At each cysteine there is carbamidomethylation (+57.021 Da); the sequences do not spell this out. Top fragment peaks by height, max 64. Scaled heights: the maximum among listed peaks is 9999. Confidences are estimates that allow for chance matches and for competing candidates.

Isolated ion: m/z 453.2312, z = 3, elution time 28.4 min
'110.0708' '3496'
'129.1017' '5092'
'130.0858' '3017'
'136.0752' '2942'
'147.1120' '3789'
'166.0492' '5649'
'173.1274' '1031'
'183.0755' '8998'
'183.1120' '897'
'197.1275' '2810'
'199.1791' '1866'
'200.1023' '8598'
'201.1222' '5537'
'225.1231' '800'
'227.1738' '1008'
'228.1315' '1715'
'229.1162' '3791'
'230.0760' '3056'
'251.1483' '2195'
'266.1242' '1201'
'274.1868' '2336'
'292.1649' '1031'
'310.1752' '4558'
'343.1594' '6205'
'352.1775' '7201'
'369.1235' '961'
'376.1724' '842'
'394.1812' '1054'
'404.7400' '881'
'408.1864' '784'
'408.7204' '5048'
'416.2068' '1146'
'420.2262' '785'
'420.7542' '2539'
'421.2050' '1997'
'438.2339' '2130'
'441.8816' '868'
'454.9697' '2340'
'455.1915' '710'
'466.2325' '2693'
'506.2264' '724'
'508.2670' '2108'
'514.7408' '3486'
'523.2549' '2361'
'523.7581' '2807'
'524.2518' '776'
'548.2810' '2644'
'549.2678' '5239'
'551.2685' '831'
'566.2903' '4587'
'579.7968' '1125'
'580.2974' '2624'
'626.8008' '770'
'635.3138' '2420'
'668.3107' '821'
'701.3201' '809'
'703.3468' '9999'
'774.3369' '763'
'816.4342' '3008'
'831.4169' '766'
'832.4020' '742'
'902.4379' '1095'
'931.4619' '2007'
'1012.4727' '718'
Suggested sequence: AQLNDIHQQYK
Conf.: very high, 99%
Modified residues: none
Calculated monoisotopic mass: 1356.6786 Da
Precursor mass error: -5.0 ppm
Intensity explained: 76%
Backbone bonds with an ion: 9 of 10
Protein match: Coiled-coil domain-containing protein 134 (CCDC134, Q9H6E4)
Position in protein: 54-64
Residues whose order the peaks leave open: A1-Q2
Fragment matches: 110.0708 [Imm-H]; 129.1017 [y1-H2O]; 130.0858 [y1-NH3]; 136.0752 [Imm-Y]; 147.1120 [y1]; 183.0755 [b2-NH3]; 200.1023 [b2]; 201.1222 [int DI-CO]; 228.1315 [int LN]; 229.1162 [int DI]; 230.0760 [int ND]; 251.1483 [int IH]; 266.1242 [int HQ]; 292.1649 [y2-H2O]; 310.1752 [y2]; 343.1594 [int LND]; 352.1775 [y5++]; 394.1812 [int HQQ]; 408.7204 [y6++]; 420.2262 [y3-H2O]; 421.2050 [y3-NH3]; 438.2339 [y3]; 466.2325 [y7++]; 514.7408 [y8-NH3++]; 523.2549 [y8++]; 523.7581 [y8++ isotope]; 548.2810 [y4-H2O]; 549.2678 [y4-NH3]; 566.2903 [y4]; 579.7968 [y9++]; 635.3138 [y10-NH3++]; 703.3468 [y5]; 816.4342 [y6]; 902.4379 [b8-H2O]; 931.4619 [y7]

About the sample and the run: Biological source: Homo sapiens. These are HCD spectra.